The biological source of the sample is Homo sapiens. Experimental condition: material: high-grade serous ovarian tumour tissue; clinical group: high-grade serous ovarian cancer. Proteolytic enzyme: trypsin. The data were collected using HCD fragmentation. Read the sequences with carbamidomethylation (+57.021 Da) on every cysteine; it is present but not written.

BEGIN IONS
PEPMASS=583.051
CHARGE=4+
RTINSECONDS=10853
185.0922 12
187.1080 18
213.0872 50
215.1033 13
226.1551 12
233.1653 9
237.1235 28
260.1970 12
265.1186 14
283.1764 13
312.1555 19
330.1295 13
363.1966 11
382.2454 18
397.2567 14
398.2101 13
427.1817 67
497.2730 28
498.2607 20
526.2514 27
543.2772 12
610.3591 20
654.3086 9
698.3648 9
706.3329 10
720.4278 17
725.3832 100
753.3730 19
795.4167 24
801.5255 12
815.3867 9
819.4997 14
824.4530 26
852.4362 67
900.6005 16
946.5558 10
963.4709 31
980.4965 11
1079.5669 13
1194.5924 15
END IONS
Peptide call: GPKVDIDVPDVDVQGPDWHLK
Certainty: favoured
Runners-up: GPKVDIDVPDVN[Deamidated]VQGPDWHLK, outside chance
Neutral mass: 2328.175 Da
Fragment annotation (top candidate): internal PD-CO (185.0922), internal VD-CO (187.1080), internal PD (213.0872), internal VD (215.1033), internal PK (226.1551), y2 (260.1970), b3 (283.1764), internal DVP (312.1555), internal DVD (330.1295), b7 2+ (363.1966), b4 (382.2454), y3 (397.2567), y6 2+ (398.2101), internal DVPD (427.1817), b5 (497.2730), internal PDVDV (526.2514), b6 (610.3591), internal PDVDVQ (654.3086), y5 (698.3648), b7 (725.3832), y13 2+ (753.3730), y6 (795.4167), b8 (824.4530), y7 (852.4362), y8-NH3 (963.4709), y8 (980.4965), y9 (1079.5669), y10 (1194.5924)